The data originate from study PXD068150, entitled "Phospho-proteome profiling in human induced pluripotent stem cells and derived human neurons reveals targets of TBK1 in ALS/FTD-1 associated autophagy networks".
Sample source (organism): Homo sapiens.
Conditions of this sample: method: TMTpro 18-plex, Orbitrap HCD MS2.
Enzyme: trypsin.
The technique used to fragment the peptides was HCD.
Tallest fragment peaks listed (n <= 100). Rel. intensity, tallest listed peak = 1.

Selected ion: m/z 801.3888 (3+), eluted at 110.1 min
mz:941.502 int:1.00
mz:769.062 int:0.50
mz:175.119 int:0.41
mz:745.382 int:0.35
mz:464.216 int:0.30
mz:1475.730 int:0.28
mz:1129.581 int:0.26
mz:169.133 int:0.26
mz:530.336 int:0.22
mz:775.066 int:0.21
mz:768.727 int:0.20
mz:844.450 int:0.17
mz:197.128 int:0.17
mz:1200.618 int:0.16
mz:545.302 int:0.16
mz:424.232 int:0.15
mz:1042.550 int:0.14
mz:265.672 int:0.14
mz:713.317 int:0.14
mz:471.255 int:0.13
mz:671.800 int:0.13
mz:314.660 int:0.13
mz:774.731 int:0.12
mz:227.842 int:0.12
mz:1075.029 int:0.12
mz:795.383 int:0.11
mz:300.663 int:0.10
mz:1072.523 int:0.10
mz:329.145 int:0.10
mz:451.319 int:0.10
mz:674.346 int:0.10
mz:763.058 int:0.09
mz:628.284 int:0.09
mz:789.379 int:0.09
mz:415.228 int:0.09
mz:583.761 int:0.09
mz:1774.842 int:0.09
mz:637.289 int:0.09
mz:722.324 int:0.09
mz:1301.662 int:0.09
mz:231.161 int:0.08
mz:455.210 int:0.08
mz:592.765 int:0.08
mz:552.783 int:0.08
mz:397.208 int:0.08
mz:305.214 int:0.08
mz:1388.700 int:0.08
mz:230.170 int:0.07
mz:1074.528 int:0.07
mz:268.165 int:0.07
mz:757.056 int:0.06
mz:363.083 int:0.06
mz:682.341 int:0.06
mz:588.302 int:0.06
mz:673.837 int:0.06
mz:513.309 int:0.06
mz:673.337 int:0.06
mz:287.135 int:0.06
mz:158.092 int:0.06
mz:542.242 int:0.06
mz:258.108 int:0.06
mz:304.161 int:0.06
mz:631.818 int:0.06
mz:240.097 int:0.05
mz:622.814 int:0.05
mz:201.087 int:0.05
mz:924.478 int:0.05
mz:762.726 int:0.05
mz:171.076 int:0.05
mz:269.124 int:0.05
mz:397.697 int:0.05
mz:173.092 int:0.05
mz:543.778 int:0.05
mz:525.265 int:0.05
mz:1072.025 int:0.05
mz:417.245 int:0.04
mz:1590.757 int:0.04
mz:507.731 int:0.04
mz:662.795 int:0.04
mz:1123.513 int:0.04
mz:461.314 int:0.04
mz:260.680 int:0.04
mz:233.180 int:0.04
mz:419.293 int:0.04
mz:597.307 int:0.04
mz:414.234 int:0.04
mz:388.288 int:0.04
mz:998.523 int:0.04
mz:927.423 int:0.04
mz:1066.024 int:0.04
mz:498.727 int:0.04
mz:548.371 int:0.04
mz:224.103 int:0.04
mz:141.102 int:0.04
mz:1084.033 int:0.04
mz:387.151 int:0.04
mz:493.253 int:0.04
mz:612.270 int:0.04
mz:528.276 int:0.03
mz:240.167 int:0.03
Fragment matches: y1-NH3 = 158.09; internal-PV-CO = 169.13; internal-TA = 173.09; y1 = 175.12; internal-PV = 197.13; internal-AE = 201.09; b1²⁺ = 231.16; internal-EQ-H2O = 240.10; internal-EQ = 258.11; b2-H3PO4²⁺ = 265.67; internal-PVA = 268.17; y2-NH3 = 287.14; y2 = 304.16; cleaved tag = 305.21; b2²⁺ = 314.66; internal-AEQ = 329.15; internal-PSDS = 387.15; internal-PVAE = 397.21; b4-H2O²⁺ = 397.70; b5-H3PO4²⁺ = 415.23; y3 = 417.25; b5-H2O²⁺ = 455.21; b1 = 461.31; b5²⁺ = 464.22; y8²⁺ = 471.26; b6-H2O²⁺ = 498.73; b6²⁺ = 507.73; internal-PVAEQ = 525.27; y4-NH3 = 528.28; b2-H3PO4 = 530.34; b7-H2O²⁺ = 542.24; y4 = 545.30; b8-H3PO4²⁺ = 552.78; b9-H3PO4²⁺ = 588.30; b8-H2O²⁺ = 592.77; b9-H2O²⁺ = 628.28; b10-H3PO4²⁺ = 631.82; b9²⁺ = 637.29; b10-H2O²⁺ = 671.80; y5 = 674.35; b11-H3PO4²⁺ = 682.34; b11-H2O²⁺ = 722.32; y6 = 745.38; parent-H3PO4³⁺ = 768.73; parent-H3PO4³⁺ iso1 = 769.06; parent-H2O³⁺ = 795.38; y7 = 844.45; y8-NH3 = 924.48; b5 = 927.42; y8 = 941.50; y9 = 1042.55; y10 = 1129.58; y11 = 1200.62; y12 = 1301.66; y13 = 1388.70; y14 = 1475.73; y15 = 1590.76; y17 = 1774.84
Top candidate: [+304.2071]-RS[+79.9663]PSDSSTASTPVAEQIER
Confidence in the match: almost certain
Could also be: -
Modified residues: a TMTpro tag on the N-terminus and phosphorylation on S2; Formula: C89[13C]7H162N27[15N]2O40P; Monoisotopic mass: 2401.1447 Da; Precursor mass error: -0.1 ppm; Explained intensity: 73%; Bonds covered: 17 of 18; Protein: Drebrin (DBN1, Q16643); Location: 336-354